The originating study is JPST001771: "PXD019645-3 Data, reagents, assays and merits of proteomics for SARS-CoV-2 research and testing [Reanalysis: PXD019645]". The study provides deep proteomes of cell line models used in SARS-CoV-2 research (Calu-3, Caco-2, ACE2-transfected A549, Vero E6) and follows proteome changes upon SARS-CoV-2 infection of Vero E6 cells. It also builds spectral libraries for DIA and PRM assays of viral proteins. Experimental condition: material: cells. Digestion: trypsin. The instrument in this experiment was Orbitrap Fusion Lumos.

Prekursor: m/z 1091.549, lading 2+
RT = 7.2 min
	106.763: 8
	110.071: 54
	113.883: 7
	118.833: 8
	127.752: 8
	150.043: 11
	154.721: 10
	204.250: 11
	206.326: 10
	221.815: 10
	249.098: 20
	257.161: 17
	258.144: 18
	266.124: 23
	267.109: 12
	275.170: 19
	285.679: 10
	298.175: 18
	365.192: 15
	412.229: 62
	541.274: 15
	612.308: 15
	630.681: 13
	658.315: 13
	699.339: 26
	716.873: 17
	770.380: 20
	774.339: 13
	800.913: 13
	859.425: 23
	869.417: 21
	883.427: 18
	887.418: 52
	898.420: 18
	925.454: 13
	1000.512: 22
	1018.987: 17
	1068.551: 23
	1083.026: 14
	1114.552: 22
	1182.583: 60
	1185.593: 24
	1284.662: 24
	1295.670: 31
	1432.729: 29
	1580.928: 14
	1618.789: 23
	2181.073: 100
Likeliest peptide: ITTTFGEHLNAVQASAEHQK
Reliability: confident
Modifications: none; Chemical formula: C94H148N28O32; Theoretical neutral mass: 2181.0814 Da; Explained intensity: 72%; Neutral mass: 2181.083 Da; Order not fixed by the main ion series: I1-T4, G6-E7, Q19-K20
Interpreted peaks:
	106.763: 8 = ?
	110.071: 54 = imm H
	113.883: 7 = ?
	118.833: 8 = ?
	127.752: 8 = ?
	150.043: 11 = ?
	154.721: 10 = ?
	204.250: 11 = ?
	206.326: 10 = ?
	221.815: 10 = ?
	249.098: 20 = int(EH-H2O)
	257.161: 17 = y2-H2O
	258.144: 18 = y2-NH3
	266.124: 23 = int(HQ)
	267.109: 12 = int(EH)
	275.170: 19 = y2
	285.679: 10 = ?
	298.175: 18 = b3-H2O
	365.192: 15 = int(HLN)
	412.229: 62 = y3
	541.274: 15 = y4
	612.308: 15 = y5
	630.681: 13 = ?
	658.315: 13 = ?
	699.339: 26 = y6
	716.873: 17 = y13 2+
	770.380: 20 = y7
	774.339: 13 = ?
	800.913: 13 = ?
	859.425: 23 = a8
	869.417: 21 = b8-H2O
	883.427: 18 = y16 2+
	887.418: 52 = b8
	898.420: 18 = ?
	925.454: 13 = y17-NH3 2+
	1000.512: 22 = b9
	1018.987: 17 = ?
	1068.551: 23 = y10
	1083.026: 14 = precursor-NH3 2+
	1114.552: 22 = b10
	1182.583: 60 = y11
	1185.593: 24 = b11
	1284.662: 24 = b12
	1295.670: 31 = y12
	1432.729: 29 = y13
	1580.928: 14 = ?
	1618.789: 23 = y15
	2181.073: 100 = ?